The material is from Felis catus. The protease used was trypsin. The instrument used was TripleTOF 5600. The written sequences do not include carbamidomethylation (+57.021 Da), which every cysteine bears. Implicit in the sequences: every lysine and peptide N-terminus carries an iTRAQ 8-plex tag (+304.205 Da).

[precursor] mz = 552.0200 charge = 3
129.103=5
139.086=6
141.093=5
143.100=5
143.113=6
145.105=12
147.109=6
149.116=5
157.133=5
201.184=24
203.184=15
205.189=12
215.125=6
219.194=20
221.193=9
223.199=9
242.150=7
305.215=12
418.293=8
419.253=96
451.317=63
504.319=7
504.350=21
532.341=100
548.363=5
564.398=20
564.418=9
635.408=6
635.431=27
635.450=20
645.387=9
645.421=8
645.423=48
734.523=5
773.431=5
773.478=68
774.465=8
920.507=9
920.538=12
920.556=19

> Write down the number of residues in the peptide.
Residue count: 9.

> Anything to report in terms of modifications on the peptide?
No, none to report.

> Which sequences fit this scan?
NILQFVAIK (near certain)

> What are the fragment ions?
532.341 is b2, 419.253 is b1, 773.478 is b4, 451.317 is y1, 645.423 is b3, 635.431 is y3, 504.350 is a2, 564.398 is y2, 920.556 is b5, 242.150 is int(LQ)

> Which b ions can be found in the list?
b1, b2, b3, b4 and b5.

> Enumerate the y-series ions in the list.
y1, y2 and y3.

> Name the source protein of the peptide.
Nudix hydrolase domain-containing protein (NUDT9, A0ABI7YR93), residues 195 to 203.

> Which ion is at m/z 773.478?
You are looking at b4 at m/z 773.478, which corresponds to the first 4 residues (NILQ), charge 1+.